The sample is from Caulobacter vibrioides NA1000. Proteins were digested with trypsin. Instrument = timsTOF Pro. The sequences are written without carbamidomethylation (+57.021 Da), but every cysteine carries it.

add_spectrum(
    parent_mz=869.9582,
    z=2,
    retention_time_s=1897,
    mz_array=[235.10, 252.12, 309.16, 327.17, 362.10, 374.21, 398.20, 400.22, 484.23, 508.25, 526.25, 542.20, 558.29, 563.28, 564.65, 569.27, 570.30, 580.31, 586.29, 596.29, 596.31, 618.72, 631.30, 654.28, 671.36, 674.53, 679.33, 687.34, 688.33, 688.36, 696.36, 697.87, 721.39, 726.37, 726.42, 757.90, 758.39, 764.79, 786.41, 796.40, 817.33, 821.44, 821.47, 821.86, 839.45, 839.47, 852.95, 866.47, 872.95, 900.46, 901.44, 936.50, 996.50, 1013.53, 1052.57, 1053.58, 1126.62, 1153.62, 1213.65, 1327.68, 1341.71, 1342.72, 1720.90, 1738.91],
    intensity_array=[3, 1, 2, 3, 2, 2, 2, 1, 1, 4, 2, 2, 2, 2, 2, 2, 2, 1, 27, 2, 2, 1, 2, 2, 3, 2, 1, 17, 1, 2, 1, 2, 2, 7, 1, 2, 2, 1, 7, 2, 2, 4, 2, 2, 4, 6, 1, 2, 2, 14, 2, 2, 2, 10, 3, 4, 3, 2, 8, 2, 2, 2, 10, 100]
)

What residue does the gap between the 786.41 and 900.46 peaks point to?
With a residue mass of 114.04, asparagine (N) matches the gap of 114.05.

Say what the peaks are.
[(374.21, "y3"), (586.29, "y5"), (687.34, "y6"), (786.41, "y7"), (900.46, "y8"), (1013.53, "y9"), (1126.62, "y10"), (1213.65, "y11"), (1341.71, "y12"), (671.36, "y12++"), (327.17, "b4"), (398.20, "b5"), (526.25, "b6"), (726.37, "b8"), (839.47, "b9"), (1052.57, "b11"), (1153.62, "b12"), (569.27, "y5-NH3"), (996.50, "y9-NH3"), (697.87, "y13-H2O++"), (309.16, "b4-H2O"), (508.25, "b6-H2O"), (821.44, "b9-H2O"), (1738.91, "parent"), (400.22, "int. AQSL"), (1342.72, "y12 13C")]

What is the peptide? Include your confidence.
GPATAQSLINVTPDAQR (0.99)

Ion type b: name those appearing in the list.
b4, b5, b6, b8, b9, b11 and b12.

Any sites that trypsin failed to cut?
No.

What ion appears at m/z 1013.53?
m/z 1013.53 represents y9, namely the last 9 residues (INVTPDAQR), charge 1+.

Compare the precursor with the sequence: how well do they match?
The calculated m/z equals 869.9578; accordingly, the error equals +0.5 ppm.